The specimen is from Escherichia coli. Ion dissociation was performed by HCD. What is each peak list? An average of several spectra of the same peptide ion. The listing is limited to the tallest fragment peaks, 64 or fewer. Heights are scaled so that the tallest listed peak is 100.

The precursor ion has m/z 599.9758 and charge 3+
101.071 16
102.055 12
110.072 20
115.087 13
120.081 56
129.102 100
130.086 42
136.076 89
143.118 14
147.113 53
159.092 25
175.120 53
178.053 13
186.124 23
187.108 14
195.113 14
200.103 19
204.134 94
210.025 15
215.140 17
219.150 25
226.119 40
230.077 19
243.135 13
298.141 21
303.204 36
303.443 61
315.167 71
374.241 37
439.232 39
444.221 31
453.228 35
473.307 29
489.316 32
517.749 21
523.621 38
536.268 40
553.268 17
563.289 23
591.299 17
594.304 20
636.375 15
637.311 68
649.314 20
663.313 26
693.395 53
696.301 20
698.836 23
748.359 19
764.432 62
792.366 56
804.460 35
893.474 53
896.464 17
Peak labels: 129.102 y1-H2O, 204.134 y2, 136.076 Imm-Y, 764.432 y8, 792.366 b6, 893.474 y9, 693.395 y7, 147.113 y1, 130.086 y1-NH3, 523.621 y14+++, 374.241 y4, 303.204 y3, 453.228 b7++, 444.221 b7-H2O++, 473.307 y5, 663.313 b11++, 186.124 y2-H2O, 563.289 internal-YRN(deam)K, 517.749 b8++, 594.304 precursor-NH3+++, 230.077 b2, 748.359 b13++, 553.268 b9++, 215.140 internal-IE-CO, 636.375 y6, 187.108 y2-NH3, 243.135 internal-IE, 102.055 Imm-E
Putative IDs:
- NDYRN(deam)KIEAGYVAVGK [0.85]
- N(deam)DYRNKIEAGYVAVGK [0.10]
Formula: C79H124N22O26 | Bond coverage: 11 of 15 | Order taken from the database: N1-D2, Y3-K6